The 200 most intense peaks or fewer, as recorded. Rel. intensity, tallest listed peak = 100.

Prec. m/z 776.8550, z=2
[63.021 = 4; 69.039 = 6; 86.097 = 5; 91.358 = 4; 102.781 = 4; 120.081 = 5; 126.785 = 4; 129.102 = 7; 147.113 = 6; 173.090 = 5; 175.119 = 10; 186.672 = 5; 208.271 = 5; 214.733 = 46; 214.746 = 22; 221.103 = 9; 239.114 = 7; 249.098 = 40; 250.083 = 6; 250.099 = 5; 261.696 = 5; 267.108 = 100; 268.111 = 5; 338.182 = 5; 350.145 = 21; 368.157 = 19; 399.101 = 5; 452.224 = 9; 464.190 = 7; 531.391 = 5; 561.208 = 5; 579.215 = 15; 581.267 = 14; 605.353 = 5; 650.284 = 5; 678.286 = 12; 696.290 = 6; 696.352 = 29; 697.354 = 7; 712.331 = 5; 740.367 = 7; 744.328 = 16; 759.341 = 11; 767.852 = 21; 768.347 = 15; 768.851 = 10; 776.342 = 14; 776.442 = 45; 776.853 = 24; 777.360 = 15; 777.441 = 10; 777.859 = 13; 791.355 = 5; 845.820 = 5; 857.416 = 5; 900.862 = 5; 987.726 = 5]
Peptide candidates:
#1 EHTNDVLYENYR [near certain, 99%]
Precursor error: +0.0 ppm
Cleavages seen: 9 of 11
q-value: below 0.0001
Protein: Septin ring protein (CNAG_05925, J9VUF2)
Organism: Cryptococcus neoformans
Assignments: y1 +R 175.12, y2 +Y 338.18, y3 +N 452.22, y4 +E 581.27, y5 +Y 744.33, y6 +L 857.42, y11(2+) 712.33, b2 +EH 267.11, b3 +T 368.16, b6 +NDV 696.29, b2-H2O 249.10, b3-H2O 350.15, b4-H2O 464.19, b5-H2O 579.22, b6-H2O 678.29, a2 239.11, prec-H2O(2+) 767.85, prec(2+) 776.85, immonium L/I 86.10, b2-H2O isotope 250.10, b2 isotope 268.11, prec-H2O(2+) isotope 768.35, prec-H2O(2+) 2nd isotope 768.85, prec(2+) isotope 777.36, prec(2+) 2nd isotope 777.86

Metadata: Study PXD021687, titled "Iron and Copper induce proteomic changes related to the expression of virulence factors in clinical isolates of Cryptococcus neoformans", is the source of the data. The sample was prepared from Cryptococcus neoformans VNI. The study asks how combined iron and copper exposure changes the cytoplasmic proteome of two clinical isolates of Cryptococcus neoformans var. grubii VNI with high and low pathogenicity. Each isolate was grown in minimal medium with or without 50 µM iron plus 500 µM copper, in four biological replicates, and the conditions were compared by label-free quantitative proteomics. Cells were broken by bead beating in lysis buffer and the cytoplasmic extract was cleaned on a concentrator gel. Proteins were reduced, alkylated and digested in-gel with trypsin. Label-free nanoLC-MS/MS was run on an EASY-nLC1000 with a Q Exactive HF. Experimental condition: strain: clinical isolate 2807 (VNI); material: cytoplasmic protein extract of yeast cells; medium: minimal medium. Digestion was done with trypsin. Run on Q Exactive HF.